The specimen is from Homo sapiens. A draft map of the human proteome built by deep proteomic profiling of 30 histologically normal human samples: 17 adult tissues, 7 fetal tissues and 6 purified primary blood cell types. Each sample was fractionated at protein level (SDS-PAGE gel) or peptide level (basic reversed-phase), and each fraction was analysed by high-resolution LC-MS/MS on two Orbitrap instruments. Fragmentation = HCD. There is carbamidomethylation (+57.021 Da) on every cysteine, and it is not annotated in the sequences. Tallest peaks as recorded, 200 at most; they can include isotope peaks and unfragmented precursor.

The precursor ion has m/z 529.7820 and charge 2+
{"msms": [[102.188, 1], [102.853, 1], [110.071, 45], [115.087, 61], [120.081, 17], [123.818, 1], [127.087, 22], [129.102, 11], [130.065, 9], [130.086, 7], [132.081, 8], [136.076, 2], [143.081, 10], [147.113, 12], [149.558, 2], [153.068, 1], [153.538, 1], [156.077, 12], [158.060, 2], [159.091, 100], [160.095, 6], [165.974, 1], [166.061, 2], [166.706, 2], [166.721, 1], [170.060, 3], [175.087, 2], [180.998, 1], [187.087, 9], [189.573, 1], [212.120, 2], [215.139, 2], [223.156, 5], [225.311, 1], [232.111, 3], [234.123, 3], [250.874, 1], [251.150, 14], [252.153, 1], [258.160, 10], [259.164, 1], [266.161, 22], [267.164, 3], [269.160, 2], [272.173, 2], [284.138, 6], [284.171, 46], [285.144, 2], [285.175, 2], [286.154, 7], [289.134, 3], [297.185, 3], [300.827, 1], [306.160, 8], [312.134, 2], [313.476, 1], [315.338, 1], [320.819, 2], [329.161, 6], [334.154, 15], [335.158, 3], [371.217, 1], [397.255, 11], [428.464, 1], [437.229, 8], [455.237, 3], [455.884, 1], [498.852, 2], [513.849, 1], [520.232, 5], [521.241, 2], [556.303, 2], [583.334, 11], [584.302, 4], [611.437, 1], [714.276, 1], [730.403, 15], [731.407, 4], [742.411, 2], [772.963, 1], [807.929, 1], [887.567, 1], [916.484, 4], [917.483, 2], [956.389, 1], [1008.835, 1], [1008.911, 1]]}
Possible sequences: {"[Carbamyl]-VWFWLHK": "99%"}
Modifications: carbamylation on the N-terminus | Formula: C55H71N13O9 | Monoisotopic mass: 1057.5498 Da | Mass error: -0.3 ppm | Bonds covered: 6 of 6 | Neutral mass: 1057.549 Da | Order not fixed by the main ion series: none
Fragment matches: 110.071 [imm H]; 115.087 [a1]; 120.081 [imm F]; 129.102 [y1-18]; 130.086 [y1-17]; 143.081 [b1]; 147.113 [y1]; 159.091 [imm W]; 160.095 [imm W+i]; 223.156 [internal LH-28]; 251.150 [internal LH]; 252.153 [internal LH+i]; 266.161 [y2-18]; 267.164 [y2-18+i]; 284.171 [y2]; 285.175 [y2+i]; 306.160 [internal WF-28]; 329.161 [b2]; 334.154 [internal WF]; 335.158 [internal WF+i]; 397.255 [y3]; 437.229 [internal WLH]; 520.232 [internal WFW]; 583.334 [y4]; 730.403 [y5]; 731.407 [y5+i]; 916.484 [y6]; 917.483 [y6+i]